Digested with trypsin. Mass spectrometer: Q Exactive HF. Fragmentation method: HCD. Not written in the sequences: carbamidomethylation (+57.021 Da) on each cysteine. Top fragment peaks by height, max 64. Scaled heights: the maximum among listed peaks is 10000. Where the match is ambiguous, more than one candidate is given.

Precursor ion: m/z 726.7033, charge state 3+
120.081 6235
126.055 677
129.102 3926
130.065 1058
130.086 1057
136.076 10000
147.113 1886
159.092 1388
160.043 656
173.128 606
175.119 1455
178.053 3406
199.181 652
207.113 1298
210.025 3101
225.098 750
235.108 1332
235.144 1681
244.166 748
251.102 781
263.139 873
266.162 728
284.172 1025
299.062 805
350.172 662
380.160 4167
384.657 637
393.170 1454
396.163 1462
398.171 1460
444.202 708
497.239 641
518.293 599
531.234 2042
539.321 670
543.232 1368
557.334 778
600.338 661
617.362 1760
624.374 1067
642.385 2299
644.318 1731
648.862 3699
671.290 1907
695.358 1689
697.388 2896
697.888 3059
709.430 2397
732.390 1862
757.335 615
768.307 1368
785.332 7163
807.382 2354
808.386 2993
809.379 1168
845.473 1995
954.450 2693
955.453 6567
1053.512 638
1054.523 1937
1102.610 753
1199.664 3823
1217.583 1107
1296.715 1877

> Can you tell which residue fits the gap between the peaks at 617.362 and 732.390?
That is a gap of 115.028, so it matches aspartate (D) (residue mass 115.027).

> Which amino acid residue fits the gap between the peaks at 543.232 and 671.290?
That is a gap of 128.058, so it matches glutamine (Q) (residue mass 128.059).

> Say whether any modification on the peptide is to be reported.
Modifications to report: none.

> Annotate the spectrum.
- y1+, 175.119
- y4+, 518.293
- y5+, 617.362
- y6+, 732.390
- y7+, 845.473
- y10+, 1102.610
- y11+, 1199.664
- y11++, 600.338
- y12+, 1296.715
- y12++, 648.862
- y13++, 697.388
- b4+, 396.163
- b5+, 543.232
- b6+, 671.290
- b7+, 785.332
- b7++, 393.170
- b7-NH3+, 768.307
- b7-NH3++, 384.657
- a7+, 757.335
- immonium F, 120.081
- y13++ M+1, 697.888

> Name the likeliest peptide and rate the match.
- HGSNFQNPPPGTVIDVELTR, probability 99%

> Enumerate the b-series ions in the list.
b4, b5, b6 and b7.

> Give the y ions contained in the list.
y1, y4, y5, y6, y7, y10, y11, y12 and y13.

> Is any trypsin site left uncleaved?
Zero.

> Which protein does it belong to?
Piwi-like protein 3 (PIWIL3, Q7Z3Z3), residues 773 to 792.